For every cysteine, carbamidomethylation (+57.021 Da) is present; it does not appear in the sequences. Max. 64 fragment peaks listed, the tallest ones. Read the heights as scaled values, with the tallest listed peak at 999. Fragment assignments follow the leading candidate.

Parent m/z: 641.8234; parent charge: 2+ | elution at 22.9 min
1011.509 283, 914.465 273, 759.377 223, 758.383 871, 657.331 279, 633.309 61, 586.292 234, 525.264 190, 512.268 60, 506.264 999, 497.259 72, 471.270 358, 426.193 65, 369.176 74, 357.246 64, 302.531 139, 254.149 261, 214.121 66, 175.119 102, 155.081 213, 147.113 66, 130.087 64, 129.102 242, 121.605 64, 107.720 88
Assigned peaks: 175.119 -> y1 +R, 471.270 -> y5, 586.292 -> y6 +D, 657.331 -> y7 +A, 758.383 -> y8 +T, 914.465 -> y10 +GV, 1011.509 -> y11 +P, 506.264 -> y11++, 369.176 -> b4, 426.193 -> b5 +G, 525.264 -> b6 +V, 497.259 -> y11-H2O++, 129.102 -> a2, 633.309 -> precursor-NH3++, 155.081 -> internal PG, 254.149 -> internal PGV
Best hit: VGDPGVTADAGPAR
Assignment confidence: 99%
Modified residues: none | Elemental formula: C53H87N17O20 | Calculated monoisotopic mass: 1281.6313 Da | Organism: Frankia alni | Neutral mass: 1281.632 Da

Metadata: Organism of origin: Frankia alni. Experimental condition: strain: ACN14a. The peptides result from digestion with trypsin. The instrument was Q Exactive HF.